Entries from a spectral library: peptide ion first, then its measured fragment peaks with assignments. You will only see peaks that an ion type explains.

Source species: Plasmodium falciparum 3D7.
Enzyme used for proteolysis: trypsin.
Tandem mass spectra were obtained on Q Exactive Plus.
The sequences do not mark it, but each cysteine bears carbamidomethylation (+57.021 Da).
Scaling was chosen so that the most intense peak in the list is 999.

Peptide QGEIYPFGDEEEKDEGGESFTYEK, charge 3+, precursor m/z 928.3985
(101.072 97) "a1";
(102.055 170) "imm. E";
(120.081 213) "imm. F";
(129.103 496) "y1-H2O";
(130.087 120) "y1-NH3";
(136.076 475) "imm. Y";
(147.113 183) "y1";
(168.077 140) "b2-H2O";
(169.061 92) "b2-NH3";
(186.088 240) "b2";
(187.072 71) "internal GE";
(217.135 114) "internal PF-CO";
(245.129 86) "internal PF";
(258.145 120) "y2-H2O";
(276.156 143) "y2";
(297.120 165) "b3-H2O";
(298.102 230) "b3-NH3";
(315.131 553) "b3";
(410.204 201) "b4-H2O";
(411.189 380) "b4-NH3";
(417.178 175) "internal PFGD";
(428.213 118) "b4";
(439.220 149) "y3";
(540.263 140) "y4";
(573.268 222) "b5-H2O";
(574.261 104) "b5-NH3";
(675.263 67) "internal PFGDEE";
(687.333 81) "y5";
(774.365 163) "y6";
(888.873 64) "y15++";
(922.403 181) "p-H2O+++";
(922.734 368) "p-NH3+++";
(932.391 84) "b17-NH3++";
(960.430 75) "y8";
(974.900 124) "y17++";
(1017.455 207) "y9";
(1048.435 155) "y18++";
(1087.971 150) "y19-H2O++";
(1096.968 999) "y19++";
(1146.499 137) "y10";
(1169.985 75) "y20-NH3++";
(1178.498 298) "y20++";
(1261.531 224) "y11";
(1389.601 97) "y12"
Confidence: 0.99

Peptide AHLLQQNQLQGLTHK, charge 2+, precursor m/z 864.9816
(101.071 51) "imm. Q";
(110.072 283) "imm. H";
(129.103 80) "y1-H2O";
(181.109 118) "a2";
(209.104 999) "b2";
(239.114 78) "internal TH";
(266.161 92) "y2-H2O";
(284.172 177) "y2";
(304.177 59) "b3-H2O";
(322.188 926) "b3";
(385.220 200) "y3";
(407.279 48) "a4";
(435.272 212) "b4";
(498.310 51) "y4";
(555.327 188) "y5";
(563.332 126) "b5";
(666.357 49) "y6-NH3";
(683.383 73) "y6";
(691.389 94) "b6";
(760.932 92) "y13++";
(796.467 97) "y7";
(805.431 54) "b7";
(829.467 72) "y14++";
(855.970 52) "p-H2O++";
(856.472 183) "p-NH3++";
(933.492 81) "b8";
(1038.573 177) "y9";
(1046.578 83) "b9";
(1149.606 98) "y10-NH3";
(1166.634 153) "y10";
(1174.632 68) "b10";
(1276.685 44) "y11-H2O";
(1277.661 156) "y11-NH3";
(1294.691 203) "y11";
(1344.732 79) "b12";
(1390.740 43) "y12-NH3";
(1407.774 287) "y12";
(1445.790 45) "b13";
(1520.856 213) "y13"
Confidence: 0.99

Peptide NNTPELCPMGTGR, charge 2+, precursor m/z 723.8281
(102.056 18) "imm. E";
(104.053 24) "imm. M";
(133.044 16) "imm. C(cam)";
(175.120 21) "y1";
(199.108 44) "internal TP";
(201.099 20) "a2";
(212.067 218) "b2-NH3";
(216.099 35) "internal NT";
(227.103 85) "internal PE";
(229.094 459) "b2";
(232.141 34) "y2";
(310.140 53) "internal TPE-H2O";
(312.132 24) "b3-H2O";
(313.115 87) "b3-NH3";
(328.151 15) "internal TPE";
(330.141 137) "b3";
(333.190 16) "y3";
(340.187 43) "internal PEL";
(390.211 50) "y4";
(500.218 37) "internal PELC";
(550.260 18) "y10-H2O++";
(559.262 151) "y10++";
(600.781 74) "y11-H2O++";
(609.786 44) "y11++";
(618.304 347) "y6";
(778.336 241) "y7";
(891.420 216) "y8";
(1020.463 75) "y9";
(1100.498 22) "y10-NH3";
(1117.516 999) "y10";
(1218.565 89) "y11"
Confidence: 0.99

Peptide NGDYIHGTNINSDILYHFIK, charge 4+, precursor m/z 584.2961
(110.072 724) "imm. H";
(120.081 752) "imm. F";
(129.103 405) "y1-H2O";
(130.087 295) "y1-NH3";
(136.076 999) "imm. Y";
(144.077 143) "a2";
(147.113 504) "y1";
(172.072 182) "b2";
(195.088 94) "internal HG";
(199.181 171) "internal IL-CO";
(200.140 170) "internal NI-CO";
(202.082 232) "internal NS";
(203.066 93) "internal SD";
(227.176 99) "internal IL";
(228.135 144) "internal NI";
(251.151 123) "internal IH";
(260.198 101) "y2";
(285.135 170) "internal HF";
(301.130 142) "internal YH";
(317.110 215) "internal NSD";
(407.267 305) "y3";
(410.178 141) "internal HGTN";
(410.740 122) "y6++";
(414.217 204) "internal YIH";
(448.200 225) "internal YHF";
(467.283 101) "y7++";
(467.782 103) "y7++ isotope";
(544.327 470) "y4";
(561.284 264) "internal LYHF";
(568.313 202) "y9++";
(616.821 149) "y10-NH3++";
(625.335 285) "y10++";
(707.389 815) "y5";
(820.476 744) "y6";
(858.378 168) "b8";
(933.559 211) "y7";
(955.399 111) "b9-NH3";
(972.426 110) "b9";
(1048.589 186) "y8";
(1135.625 174) "y9";
(1249.657 133) "y10"
Confidence: 0.99